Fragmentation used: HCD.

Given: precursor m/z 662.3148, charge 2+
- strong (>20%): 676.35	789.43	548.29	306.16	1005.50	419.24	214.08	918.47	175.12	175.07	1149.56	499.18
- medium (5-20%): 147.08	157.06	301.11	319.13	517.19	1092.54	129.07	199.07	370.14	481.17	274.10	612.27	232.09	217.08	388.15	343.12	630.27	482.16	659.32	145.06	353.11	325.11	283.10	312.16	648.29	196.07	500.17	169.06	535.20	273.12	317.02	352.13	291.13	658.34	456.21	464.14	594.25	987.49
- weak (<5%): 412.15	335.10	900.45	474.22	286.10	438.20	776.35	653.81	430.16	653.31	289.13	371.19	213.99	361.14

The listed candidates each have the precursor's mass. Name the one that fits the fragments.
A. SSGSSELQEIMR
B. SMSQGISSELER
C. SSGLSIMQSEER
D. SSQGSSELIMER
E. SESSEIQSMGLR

A, namely SSGSSELQEIMR.

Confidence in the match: 99%
Peak identities:
- 145.06: SG internal
- 147.08: a2
- 157.06: b2-18
- 175.07: b2
- 175.12: y1
- 199.07: SE-18 internal
- 214.08: b3-18
- 217.08: SE internal
- 232.09: b3
- 289.13: y2-17
- 291.13: a4
- 301.11: b4-18
- 306.16: y2
- 319.13: b4
- 361.14: GSSE internal
- 371.19: ELQ internal
- 388.15: b5-18
- 419.24: y3
- 517.19: b6-18
- 535.20: b6
- 548.29: y4
- 630.27: b7-18
- 648.29: b7
- 653.31: p-18(2+)
- 653.81: p-17(2+)
- 658.34: y5-18
- 659.32: y5-17
- 676.35: y5
- 776.35: b8
- 789.43: y6
- 918.47: y7
- 987.49: y8-18
- 1005.50: y8
- 1092.54: y9
- 1149.56: y10